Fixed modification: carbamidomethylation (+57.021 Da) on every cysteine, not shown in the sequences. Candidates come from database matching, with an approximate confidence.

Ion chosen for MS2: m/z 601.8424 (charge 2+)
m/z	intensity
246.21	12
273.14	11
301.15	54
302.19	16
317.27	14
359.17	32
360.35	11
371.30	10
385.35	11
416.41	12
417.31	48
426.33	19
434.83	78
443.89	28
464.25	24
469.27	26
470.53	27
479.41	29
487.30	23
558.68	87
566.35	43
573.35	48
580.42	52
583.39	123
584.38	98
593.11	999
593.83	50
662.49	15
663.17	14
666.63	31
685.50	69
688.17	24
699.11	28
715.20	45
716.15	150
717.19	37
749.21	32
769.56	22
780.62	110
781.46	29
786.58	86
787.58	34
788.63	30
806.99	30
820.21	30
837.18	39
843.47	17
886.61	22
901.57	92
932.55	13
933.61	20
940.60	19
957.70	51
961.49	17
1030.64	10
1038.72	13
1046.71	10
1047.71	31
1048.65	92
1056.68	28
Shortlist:
#1 (+26)-KFDTPATVAVK (likely)
Precursor neutral mass: 1201.670 Da
Peak identities: 317.27 [y3 +AVK] | 416.41 [y4 +V] | 685.50 [y7 +PAT] | 786.58 [y8 +T] | 901.57 [y9 +D] | 1048.65 [y10 +F] | 417.31 [b3 +(+26)-KFD] | 886.61 [b8] | 957.70 [b9 +A] | 1056.68 [b10 +V] | 593.11 [p-H2O^2]

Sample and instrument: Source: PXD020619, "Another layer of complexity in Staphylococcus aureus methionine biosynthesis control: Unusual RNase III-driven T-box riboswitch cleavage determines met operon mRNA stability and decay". Material from Staphylococcus aureus subsp. aureus str. Newman was analysed. The peptides result from digestion with trypsin. Fragment masses are of low resolution, good to about 0.5 m/z.